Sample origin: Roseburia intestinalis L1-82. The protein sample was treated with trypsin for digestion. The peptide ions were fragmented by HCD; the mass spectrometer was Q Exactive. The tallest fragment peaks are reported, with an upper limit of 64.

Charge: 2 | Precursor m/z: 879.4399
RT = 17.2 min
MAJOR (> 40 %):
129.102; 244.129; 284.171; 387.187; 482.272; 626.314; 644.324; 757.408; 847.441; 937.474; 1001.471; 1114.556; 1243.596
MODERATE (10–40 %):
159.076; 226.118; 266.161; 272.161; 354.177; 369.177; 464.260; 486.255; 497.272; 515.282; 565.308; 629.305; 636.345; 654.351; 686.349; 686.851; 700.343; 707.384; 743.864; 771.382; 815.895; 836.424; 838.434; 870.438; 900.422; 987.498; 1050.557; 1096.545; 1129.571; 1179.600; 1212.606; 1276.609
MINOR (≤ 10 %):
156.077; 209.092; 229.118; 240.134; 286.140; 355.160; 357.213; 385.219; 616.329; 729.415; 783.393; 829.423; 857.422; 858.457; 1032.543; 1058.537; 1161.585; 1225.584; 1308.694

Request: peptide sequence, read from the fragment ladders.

Given a precursor m/z of 879.4399 and a charge of 2+, the neutral mass equals 1756.865 Da.

For the y series, read from the C-terminus and start from water plus a proton (19.018):
y2 284.171: +265.153 = a gap that could be H + K
y3 385.219: +101.048 = T
y4 482.272: +97.053 = P
y5 629.305: +147.033 = M(+15.99)
y6 700.343: +71.038 = A
y7 771.382: +71.039 = A
y8 900.422: +129.040 = E
y9 1001.471: +101.049 = T
y10 1114.556: +113.085 = L/I
y11 1243.596: +129.040 = E
Delta (MH+ - last y): 514.28 = an unassigned stretch

b ions, from the N-terminus, starting at a proton (1.007):
b2 159.076: +158.069 = a gap that could be A + S, or G + T
b3 272.161: +113.085 = L/I
b4 387.187: +115.026 = D
b5 515.282: +128.095 = K
b6 644.324: +129.042 = E
b7 757.408: +113.084 = L/I
b8 858.457: +101.049 = T
b9 987.498: +129.041 = E
b10 1058.537: +71.039 = A
b11 1129.571: +71.034 = A
b12 1276.609: +147.038 = M(+15.99)

Combined: (158.069 Da)LDKELTEAAM[+15.9949]PT(265.153 Da). These steps give only the mass of each gap. L stands for leucine or isoleucine, which have the same mass.

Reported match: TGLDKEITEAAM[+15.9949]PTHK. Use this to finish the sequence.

TG accounts for the 158.069 gap (calc. 158.069).
HK accounts for the 265.153 gap (calc. 265.154).
The whole peptide comes to 1756.867 Da, against 1756.865 measured.

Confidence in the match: 0.99
Explained peaks: 482.272 is y4+, 847.441 is p-CH4SO++, 644.324 is b6+, 387.187 is b4+, 129.102 is y1-H2O+, 1001.471 is y9+, 757.408 is b7+, 1114.556 is y10+, 626.314 is b6-H2O+, 284.171 is y2+, 244.129 is DK internal, 937.474 is y9-CH4SO+, 1243.596 is y11+, 1050.557 is y10-CH4SO+, 1179.600 is y11-CH4SO+, 771.382 is y7+, 515.282 is b5+, 870.438 is p-H2O++, 272.161 is b3+, 707.384 is y7-CH4SO+, 266.161 is y2-H2O+, 464.260 is y4-H2O+, 159.076 is b2+, 629.305 is y5+, 686.851 is y12++ isotope, 565.308 is y5-CH4SO+, 636.345 is y6-CH4SO+, 1129.571 is b11+, 836.424 is y8-CH4SO+, 654.351 is y12-CH4SO++, 900.422 is y8+, 700.343 is y6+, 686.349 is y12++, 743.864 is y13++, 1212.606 is b12-CH4SO+, 1276.609 is b12+, 497.272 is b5-H2O+, 987.498 is b9+, 369.177 is b4-H2O+, 486.255 is LDKE internal, 1096.545 is y10-H2O+, 286.140 is GLD internal, 858.457 is b8+, 1225.584 is y11-H2O+, 616.329 is a6+, 729.415 is a7+, 385.219 is y3+, 1058.537 is b10+, 229.118 is LD internal, 357.213 is LDK internal